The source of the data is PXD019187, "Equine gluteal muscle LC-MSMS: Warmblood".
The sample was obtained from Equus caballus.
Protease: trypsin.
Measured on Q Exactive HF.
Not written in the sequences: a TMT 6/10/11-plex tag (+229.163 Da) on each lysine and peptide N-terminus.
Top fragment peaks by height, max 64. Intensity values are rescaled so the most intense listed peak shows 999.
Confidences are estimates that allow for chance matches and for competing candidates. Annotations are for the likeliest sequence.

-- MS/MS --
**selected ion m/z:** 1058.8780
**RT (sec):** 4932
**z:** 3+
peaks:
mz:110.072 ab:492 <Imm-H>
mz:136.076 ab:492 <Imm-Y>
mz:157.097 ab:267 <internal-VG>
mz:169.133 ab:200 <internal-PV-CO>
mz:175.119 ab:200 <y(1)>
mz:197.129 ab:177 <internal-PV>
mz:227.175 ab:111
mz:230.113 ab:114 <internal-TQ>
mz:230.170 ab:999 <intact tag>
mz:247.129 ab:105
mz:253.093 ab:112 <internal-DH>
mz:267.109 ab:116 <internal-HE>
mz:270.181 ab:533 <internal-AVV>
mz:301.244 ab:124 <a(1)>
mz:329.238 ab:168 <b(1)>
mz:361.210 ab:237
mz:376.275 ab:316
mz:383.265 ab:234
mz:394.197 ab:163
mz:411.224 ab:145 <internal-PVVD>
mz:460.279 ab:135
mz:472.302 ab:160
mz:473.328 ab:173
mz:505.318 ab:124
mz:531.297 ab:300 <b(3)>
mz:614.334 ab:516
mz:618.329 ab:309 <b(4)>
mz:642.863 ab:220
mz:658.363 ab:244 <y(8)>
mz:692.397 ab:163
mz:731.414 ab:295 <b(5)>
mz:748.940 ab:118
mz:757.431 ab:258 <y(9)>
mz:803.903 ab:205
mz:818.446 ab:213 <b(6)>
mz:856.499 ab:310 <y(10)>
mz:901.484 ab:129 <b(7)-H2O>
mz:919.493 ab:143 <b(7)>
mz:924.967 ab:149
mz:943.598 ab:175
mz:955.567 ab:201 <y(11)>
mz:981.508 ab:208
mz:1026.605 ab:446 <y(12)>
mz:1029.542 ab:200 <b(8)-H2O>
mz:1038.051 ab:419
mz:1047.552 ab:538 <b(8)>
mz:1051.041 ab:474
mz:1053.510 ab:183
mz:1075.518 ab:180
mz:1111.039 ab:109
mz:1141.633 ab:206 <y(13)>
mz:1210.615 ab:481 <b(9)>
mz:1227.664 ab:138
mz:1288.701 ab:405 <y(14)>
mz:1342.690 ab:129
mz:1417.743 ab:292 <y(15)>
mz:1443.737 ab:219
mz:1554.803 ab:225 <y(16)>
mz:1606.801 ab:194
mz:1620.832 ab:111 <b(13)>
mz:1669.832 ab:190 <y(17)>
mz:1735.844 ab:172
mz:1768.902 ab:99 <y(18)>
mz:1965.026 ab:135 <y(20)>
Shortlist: {"VSDSISTQYPVVDHEFDAVVVGAGGAGLR": 0.99}
Mods: only the fixed ones
Chemical formula: C137[13C]4H221N36[15N]O46
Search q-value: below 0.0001
From protein: Succinate dehydrogenase [ubiquinone] flavoprotein subunit, mitochondrial (SDHA, A0A3Q2LMT8)
Residues: 64-92
Species: Equus caballus
Observed mass: 3173.612 Da